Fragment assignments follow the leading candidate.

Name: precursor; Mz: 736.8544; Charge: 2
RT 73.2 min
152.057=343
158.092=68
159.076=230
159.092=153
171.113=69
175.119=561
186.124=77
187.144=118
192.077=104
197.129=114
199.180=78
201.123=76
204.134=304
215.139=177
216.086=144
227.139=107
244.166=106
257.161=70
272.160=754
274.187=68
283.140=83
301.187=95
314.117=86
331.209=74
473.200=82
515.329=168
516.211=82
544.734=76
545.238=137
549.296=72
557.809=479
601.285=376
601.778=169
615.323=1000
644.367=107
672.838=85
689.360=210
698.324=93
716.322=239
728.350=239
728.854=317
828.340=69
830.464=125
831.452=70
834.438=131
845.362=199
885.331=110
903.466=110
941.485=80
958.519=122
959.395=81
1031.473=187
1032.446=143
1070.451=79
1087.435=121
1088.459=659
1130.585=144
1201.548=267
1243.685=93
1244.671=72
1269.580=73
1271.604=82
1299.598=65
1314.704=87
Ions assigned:
204.134 y2 +GK
473.200 y5 +N[Ammonia-loss]GD
716.322 y7 +DK
845.362 y8 +E
1088.459 y10 +GW
544.734 y10(2+)
1201.548 y11 +L
159.076 b2 +TG
272.160 b3 +L
1269.580 b12
186.124 y2-H2O
828.340 y8-NH3
1070.451 y10-H2O
244.166 a3
728.350 precursor-NH3(2+)
283.140 int KN[Ammonia-loss]G
159.092 imm. W
728.854 precursor-NH3(2+) 13C
Proposed sequence: TGLLGWEDKN[Ammonia-loss]GDGK [70%]; something unlisted [30%]

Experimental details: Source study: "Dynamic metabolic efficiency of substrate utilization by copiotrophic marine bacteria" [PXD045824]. The study covers Alteromonas macleodii and Ruegeria pomeroyi DSS-3. Sample details: strain: DSS-3; material: cells; medium: glucose + acetate. Digestion enzyme: trypsin. Mass spectrometer: Orbitrap Fusion.